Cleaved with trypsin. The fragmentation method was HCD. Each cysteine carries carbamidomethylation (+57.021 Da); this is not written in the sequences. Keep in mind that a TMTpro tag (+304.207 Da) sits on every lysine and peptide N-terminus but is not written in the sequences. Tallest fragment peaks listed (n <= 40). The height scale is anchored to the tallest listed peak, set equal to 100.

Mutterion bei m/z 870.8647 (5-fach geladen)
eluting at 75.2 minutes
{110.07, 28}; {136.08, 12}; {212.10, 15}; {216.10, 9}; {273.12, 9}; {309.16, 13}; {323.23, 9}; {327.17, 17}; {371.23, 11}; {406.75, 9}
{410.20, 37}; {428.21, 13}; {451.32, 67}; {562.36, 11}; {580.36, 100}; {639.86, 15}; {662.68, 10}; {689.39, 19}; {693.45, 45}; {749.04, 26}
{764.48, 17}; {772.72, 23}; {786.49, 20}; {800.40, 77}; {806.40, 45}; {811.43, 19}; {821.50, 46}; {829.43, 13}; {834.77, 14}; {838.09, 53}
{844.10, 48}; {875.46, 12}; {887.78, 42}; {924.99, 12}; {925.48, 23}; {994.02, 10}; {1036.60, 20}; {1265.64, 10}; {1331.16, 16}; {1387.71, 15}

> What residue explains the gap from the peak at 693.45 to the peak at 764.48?
The observed gap, 71.03, agrees with the residue mass of alanine (A), 71.04.

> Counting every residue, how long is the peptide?
Length: 36 residues.

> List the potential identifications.
VISHAISEHVEDAGVHSGDATLMLPTQTISQGAIEK
Reliability: 99%

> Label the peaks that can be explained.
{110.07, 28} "H immonium"; {136.08, 12} "?"; {212.10, 15} "?"; {216.10, 9} "SQ internal"; {273.12, 9} "SQG internal"; {309.16, 13} "PTQ-H2O internal"; {323.23, 9} "?"; {327.17, 17} "PTQ internal"; {371.23, 11} "b4++"; {406.75, 9} "b5++"
{410.20, 37} "?"; {428.21, 13} "PTQT internal"; {451.32, 67} "y1"; {562.36, 11} "?"; {580.36, 100} "y2"; {639.86, 15} "b9++"; {662.68, 10} "b16+++"; {689.39, 19} "b10++"; {693.45, 45} "y3"; {749.04, 26} "b19+++"
{764.48, 17} "y4"; {772.72, 23} "b20+++"; {786.49, 20} "?"; {800.40, 77} "?"; {806.40, 45} "b21+++"; {811.43, 19} "b12++"; {821.50, 46} "y5"; {829.43, 13} "?"; {834.77, 14} "?"; {838.09, 53} "?"
{844.10, 48} "b22+++"; {875.46, 12} "b14++"; {887.78, 42} "b23+++"; {924.99, 12} "b15++"; {925.48, 23} "b24+++"; {994.02, 10} "?"; {1036.60, 20} "y7"; {1265.64, 10} "b22++"; {1331.16, 16} "b23++"; {1387.71, 15} "b24++"